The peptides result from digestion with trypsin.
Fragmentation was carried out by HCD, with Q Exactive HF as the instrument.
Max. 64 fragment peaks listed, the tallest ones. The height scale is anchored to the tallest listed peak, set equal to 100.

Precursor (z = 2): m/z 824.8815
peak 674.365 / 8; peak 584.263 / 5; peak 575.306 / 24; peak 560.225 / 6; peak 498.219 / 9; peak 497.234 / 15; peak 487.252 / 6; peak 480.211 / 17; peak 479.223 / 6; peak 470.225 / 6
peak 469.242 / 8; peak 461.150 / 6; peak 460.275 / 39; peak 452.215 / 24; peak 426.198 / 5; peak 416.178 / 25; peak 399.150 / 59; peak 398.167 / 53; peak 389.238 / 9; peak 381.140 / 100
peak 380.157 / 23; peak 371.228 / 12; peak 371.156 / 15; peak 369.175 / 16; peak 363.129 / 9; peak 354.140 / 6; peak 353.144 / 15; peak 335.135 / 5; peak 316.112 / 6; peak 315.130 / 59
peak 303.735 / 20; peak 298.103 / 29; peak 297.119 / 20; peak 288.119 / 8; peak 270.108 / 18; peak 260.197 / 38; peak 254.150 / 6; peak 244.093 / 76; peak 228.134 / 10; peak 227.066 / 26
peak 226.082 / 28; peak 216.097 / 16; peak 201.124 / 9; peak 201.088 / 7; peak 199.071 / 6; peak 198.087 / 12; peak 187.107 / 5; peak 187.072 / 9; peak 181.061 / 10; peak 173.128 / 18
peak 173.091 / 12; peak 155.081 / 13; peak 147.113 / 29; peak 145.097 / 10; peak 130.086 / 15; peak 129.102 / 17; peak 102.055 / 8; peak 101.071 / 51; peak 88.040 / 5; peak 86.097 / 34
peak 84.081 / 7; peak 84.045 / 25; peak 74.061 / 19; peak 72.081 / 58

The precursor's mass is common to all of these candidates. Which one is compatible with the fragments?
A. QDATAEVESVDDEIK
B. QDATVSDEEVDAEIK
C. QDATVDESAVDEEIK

Option B. Number of matched b and y ions: 6 for A, 9 for B and 6 for C.

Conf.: confident, 99%
Fragment assignments: b2 at 244.093, b3 at 315.130, b4-17 at 399.150, Imm-V at 72.081, b4-18 at 398.167, a1 at 101.071, y4 at 460.275, y2 at 260.197, Imm-L/I at 86.097, y1 at 147.113, b3-17 at 298.103, b2-18 at 226.082, b2-17 at 227.066, b4 at 416.178, Imm-E-18 at 84.045, y5 at 575.306, b3-18 at 297.119, Imm-T at 74.061, internal TV-28 at 173.128, internal DAT-18 at 270.108, y1-18 at 129.102, a2 at 216.097, b5-18 at 497.234, y1-17 at 130.086, internal AT-18 at 155.081, internal AT at 173.091, y3-18 at 371.228, internal AT-28 at 145.097, b5-17 at 498.219, internal DA at 187.072, internal TV at 201.124, y3 at 389.238, Imm-E at 102.055, y6 at 674.365, internal DAT at 288.119, internal AE at 201.088, Imm-K-17 at 84.081, internal DAE at 316.112, internal SDEE at 461.150, Imm-D at 88.040, internal VS at 187.107, b6-18 at 584.263